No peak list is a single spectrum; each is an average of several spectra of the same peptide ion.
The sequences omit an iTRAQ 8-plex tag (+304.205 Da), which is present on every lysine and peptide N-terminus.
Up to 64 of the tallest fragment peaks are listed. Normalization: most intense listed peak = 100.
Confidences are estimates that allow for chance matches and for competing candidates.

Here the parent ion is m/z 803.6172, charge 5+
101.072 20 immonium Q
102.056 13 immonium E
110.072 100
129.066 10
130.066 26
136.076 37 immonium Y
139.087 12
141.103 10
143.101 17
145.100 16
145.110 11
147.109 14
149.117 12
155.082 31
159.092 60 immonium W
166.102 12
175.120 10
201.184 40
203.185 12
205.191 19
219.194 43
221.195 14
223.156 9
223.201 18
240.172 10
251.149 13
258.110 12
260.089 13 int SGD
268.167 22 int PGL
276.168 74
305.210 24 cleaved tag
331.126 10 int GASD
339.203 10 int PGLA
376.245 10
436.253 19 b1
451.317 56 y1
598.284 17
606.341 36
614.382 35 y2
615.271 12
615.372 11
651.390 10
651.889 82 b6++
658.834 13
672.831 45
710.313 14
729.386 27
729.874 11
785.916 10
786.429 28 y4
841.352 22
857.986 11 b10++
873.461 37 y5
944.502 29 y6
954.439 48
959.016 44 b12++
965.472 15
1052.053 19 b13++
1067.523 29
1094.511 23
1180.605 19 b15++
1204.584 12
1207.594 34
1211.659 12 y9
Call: MAVTYKPLSDSDWQELGASDPGLASGDYK
Certainty: 0.99
PTMs: only the fixed ones
Elemental formula: C157[13C]21H277N42[15N]3O57S
Source protein: Outer membrane protein assembly factor BamC (bamC, P0A903)
Residues: 276-304
Taxon: Escherichia coli

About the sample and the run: Source organism: Escherichia coli. Fragmented using HCD.